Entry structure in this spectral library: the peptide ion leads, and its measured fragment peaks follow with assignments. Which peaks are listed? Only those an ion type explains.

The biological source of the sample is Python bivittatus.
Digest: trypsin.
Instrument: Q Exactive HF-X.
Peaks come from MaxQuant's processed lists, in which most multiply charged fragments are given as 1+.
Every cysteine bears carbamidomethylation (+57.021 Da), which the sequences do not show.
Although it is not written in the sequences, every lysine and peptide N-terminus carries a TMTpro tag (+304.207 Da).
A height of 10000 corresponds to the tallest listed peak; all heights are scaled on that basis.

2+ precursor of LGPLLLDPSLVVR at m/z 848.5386
[175.12,925] = y1
[185.09,118] = int PS
[298.18,231] = int PSL
[305.21,601] = whole tag
[390.30,711] = a1
[397.24,256] = int PSLV
[418.30,1782] = b1
[475.32,546] = b2
[652.41,200] = y6-H2O
[657.46,175] = a4
[670.42,10000] = y6
[685.46,546] = b4
[798.54,584] = b5
[898.54,176] = y8
[911.62,139] = b6
[1011.62,173] = y9
[1026.65,2454] = b7
Reliability: almost certain, 99%

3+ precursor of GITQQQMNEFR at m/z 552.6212
[120.08,626] = F immonium
[158.09,933] = y1-NH3
[175.12,2542] = y1
[212.10,1082] = int TQ-H2O
[230.11,900] = int TQ
[257.12,755] = int QQ
[305.16,959] = y2-NH3
[322.19,4177] = y2
[362.24,8496] = b1
[447.33,3081] = a2
[451.23,864] = y3
[475.32,10000] = b2
[548.25,974] = y4-NH3
[558.36,5430] = b3-H2O
[565.27,3347] = y4
[576.37,4761] = b3
[686.42,1182] = b4-H2O
[696.31,5513] = y5
[704.43,2216] = b4
[806.36,651] = y6-H2O
[807.35,767] = y6-NH3
[824.37,1372] = y6
[832.49,634] = b5
[935.41,587] = y7-NH3
[952.43,750] = y7
Reliability: almost certain, 99%